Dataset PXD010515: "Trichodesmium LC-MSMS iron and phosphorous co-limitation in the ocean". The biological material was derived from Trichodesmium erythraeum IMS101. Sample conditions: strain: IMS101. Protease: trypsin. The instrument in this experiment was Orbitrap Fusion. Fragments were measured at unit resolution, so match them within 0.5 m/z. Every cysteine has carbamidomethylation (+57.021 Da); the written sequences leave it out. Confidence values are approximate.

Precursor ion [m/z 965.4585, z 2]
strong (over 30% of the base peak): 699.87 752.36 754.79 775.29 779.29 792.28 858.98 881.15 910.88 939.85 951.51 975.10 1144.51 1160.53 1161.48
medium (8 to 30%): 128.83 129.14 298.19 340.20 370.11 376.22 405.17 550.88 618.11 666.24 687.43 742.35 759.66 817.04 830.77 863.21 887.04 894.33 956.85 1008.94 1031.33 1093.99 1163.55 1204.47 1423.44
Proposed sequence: FKEDSYPISAADETTQK [very likely, 90%]
Modified residues: none | Calculated monoisotopic mass: 1928.9004 Da | Share of listed intensity explained: 31% | Backbone bonds with an ion: 5 of 16 | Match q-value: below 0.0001 | From protein: Peptidase M16C associated (Tery_1179, Q116N7)
Annotation:
- 129.14: y1-H2O+
- 376.22: y3+
- 405.17: b3+
- 742.35: a6+
- 752.36: b6-H2O+
- 775.29: y7-NH3+
- 792.28: y7+
- 863.21: y8+
- 1160.53: y11+
- 1161.48: y11+ 13C